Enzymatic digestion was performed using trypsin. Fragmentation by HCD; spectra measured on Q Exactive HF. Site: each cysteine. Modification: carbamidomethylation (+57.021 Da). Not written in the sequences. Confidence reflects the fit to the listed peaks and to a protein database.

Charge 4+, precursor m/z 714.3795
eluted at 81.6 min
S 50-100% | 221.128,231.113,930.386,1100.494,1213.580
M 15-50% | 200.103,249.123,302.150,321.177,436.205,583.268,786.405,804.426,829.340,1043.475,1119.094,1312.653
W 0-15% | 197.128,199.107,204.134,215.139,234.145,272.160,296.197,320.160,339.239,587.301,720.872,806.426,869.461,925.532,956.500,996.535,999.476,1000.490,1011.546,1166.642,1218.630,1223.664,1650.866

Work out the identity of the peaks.
234.145 is y2 +SK, 321.177 is y3 +S, 436.205 is y4 +D, 583.268 is y5 +F, 829.340 is y7 +DM, 930.386 is y8 +T, 1043.475 is y9 +I, 1100.494 is y10 +G, 1213.580 is y11 +L, 1312.653 is y12 +V, 720.872 is y13++ +K, 1650.866 is y15 +PL, 1119.094 is y20++, 1218.630 is y22++ +AQ, 869.461 is y24+++ +AV, 249.123 is b2 +FT, 320.160 is b3 +A, 231.113 is b2-H2O, 302.150 is b3-H2O, 221.128 is a2, 197.128 is internal IT-H2O, 200.103 is internal AQ, 215.139 is internal IT, 272.160 is internal TAV, 339.239 is internal PLK

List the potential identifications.
FTAVAQTDLKEPLKVLGITDMFDSSK (confident)